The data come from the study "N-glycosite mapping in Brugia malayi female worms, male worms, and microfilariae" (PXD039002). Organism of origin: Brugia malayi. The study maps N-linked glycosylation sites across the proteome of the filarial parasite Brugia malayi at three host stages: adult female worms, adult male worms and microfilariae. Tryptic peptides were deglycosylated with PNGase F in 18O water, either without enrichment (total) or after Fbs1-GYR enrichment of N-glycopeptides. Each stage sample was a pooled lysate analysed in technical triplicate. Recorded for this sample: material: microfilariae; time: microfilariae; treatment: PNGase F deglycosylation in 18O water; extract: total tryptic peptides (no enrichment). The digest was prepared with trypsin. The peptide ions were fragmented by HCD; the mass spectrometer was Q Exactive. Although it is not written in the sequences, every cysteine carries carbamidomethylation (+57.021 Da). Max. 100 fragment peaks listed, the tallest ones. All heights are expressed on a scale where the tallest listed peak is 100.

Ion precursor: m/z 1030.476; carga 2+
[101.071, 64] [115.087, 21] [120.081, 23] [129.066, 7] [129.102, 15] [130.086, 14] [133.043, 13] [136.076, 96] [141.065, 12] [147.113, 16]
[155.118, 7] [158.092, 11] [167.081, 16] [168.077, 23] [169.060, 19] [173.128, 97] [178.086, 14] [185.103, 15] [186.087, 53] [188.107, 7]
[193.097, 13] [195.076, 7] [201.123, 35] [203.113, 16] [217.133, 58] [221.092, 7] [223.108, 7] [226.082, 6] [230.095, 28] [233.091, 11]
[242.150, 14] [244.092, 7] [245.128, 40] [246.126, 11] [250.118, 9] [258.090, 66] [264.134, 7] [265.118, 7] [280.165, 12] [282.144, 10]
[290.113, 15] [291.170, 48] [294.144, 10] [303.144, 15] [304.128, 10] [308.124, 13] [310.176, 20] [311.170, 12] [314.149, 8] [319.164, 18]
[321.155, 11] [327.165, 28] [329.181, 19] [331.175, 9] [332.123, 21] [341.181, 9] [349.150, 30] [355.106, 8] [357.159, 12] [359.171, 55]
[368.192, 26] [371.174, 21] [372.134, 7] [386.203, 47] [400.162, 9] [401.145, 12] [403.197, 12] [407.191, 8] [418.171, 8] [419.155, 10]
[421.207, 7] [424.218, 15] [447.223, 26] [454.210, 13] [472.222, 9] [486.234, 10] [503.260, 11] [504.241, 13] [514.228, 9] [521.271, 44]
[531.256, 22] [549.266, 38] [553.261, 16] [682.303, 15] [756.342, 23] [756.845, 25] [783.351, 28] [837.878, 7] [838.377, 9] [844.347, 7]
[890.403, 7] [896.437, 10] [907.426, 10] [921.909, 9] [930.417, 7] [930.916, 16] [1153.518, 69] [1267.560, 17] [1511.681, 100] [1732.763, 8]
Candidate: SLQGYPFNPCLTEENYK
Posterior probability: 0.99
Modifications: only the fixed ones
Elemental formula: C92H134N22O30S
Monoisotopic mass: 2058.9357 Da
Intensity explained: 54%
Bond coverage: 13 of 16
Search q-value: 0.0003
Annotation: {"1511.681": "y12", "173.128": "a2", "136.076": "imm(Y)", "1153.518": "y9", "101.071": "imm(Q)", "359.171": "internal-PFN", "386.203": "b4", "521.271": "a5", "549.266": "b5", "201.123": "b2", "349.150": "internal-QGY", "783.351": "y6", "368.192": "b4-H2O", "756.845": "y12^2 13C", "756.342": "y12^2", "120.081": "imm(F)", "531.256": "b5-H2O", "371.174": "internal-PCL", "310.176": "y2", "329.181": "b3", "1267.560": "y10", "147.113": "y1", "553.261": "y4", "129.102": "y1-H2O", "424.218": "y3", "682.303": "y5", "130.086": "y1-NH3", "133.043": "imm(C(cam))", "311.170": "b3-H2O", "907.426": "b8", "896.437": "y7", "472.222": "internal-PCLT", "921.909": "y15-NH3^2", "838.377": "y13^2 13C", "1732.763": "b15-H2O", "407.191": "y3-NH3", "372.134": "internal-NPC", "890.403": "b8-NH3", "930.417": "y15^2", "837.878": "y13^2"}